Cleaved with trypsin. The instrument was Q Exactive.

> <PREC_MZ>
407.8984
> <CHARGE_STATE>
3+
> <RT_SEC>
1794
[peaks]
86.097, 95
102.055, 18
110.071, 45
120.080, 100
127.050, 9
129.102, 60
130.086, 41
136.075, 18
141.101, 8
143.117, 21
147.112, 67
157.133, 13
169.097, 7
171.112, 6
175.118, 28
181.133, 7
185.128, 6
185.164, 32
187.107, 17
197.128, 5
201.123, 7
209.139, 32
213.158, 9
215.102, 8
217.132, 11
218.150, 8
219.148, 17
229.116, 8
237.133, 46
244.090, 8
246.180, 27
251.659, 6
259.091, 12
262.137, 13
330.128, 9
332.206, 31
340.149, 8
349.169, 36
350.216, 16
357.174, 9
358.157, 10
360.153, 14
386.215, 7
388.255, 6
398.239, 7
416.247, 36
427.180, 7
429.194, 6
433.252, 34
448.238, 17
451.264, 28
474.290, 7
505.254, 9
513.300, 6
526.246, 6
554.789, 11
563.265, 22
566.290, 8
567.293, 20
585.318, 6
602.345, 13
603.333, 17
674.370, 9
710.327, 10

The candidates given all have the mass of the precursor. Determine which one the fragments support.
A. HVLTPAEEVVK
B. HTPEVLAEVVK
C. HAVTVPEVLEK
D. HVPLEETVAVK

A, peptide HVLTPAEEVVK. The b and y ion matches total 9 for A, 3 for B, 1 for C and 3 for D.

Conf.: high
What each peak is:
86.097	immonium L/I
102.055	immonium E
110.071	immonium H
129.102	y1-H2O
130.086	y1-NH3
141.101	int PA-CO
147.112	y1
169.097	int PA
185.164	int VL-CO
201.123	int EV-CO
209.139	a2
213.158	int VL
217.132	b4-H2O++
229.116	int EV
237.133	b2
246.180	y2
259.091	int EE
330.128	int AEE
332.206	b3-H2O
340.149	int EEV-H2O
350.216	b3
358.157	int EEV
386.215	y7++
427.180	int PAEE
429.194	int AEEV
433.252	b4-H2O
451.264	b4
474.290	y4
526.246	int PAEEV
585.318	y5-H2O
603.333	y5
674.370	y6
Probable second peptide in the scan: KTSVPFDVSDK/3 at m/z 408.21, with y2 262.137, y3 349.169, b4 416.247, y4 448.238, b5 513.300, y5 563.265, y6 710.327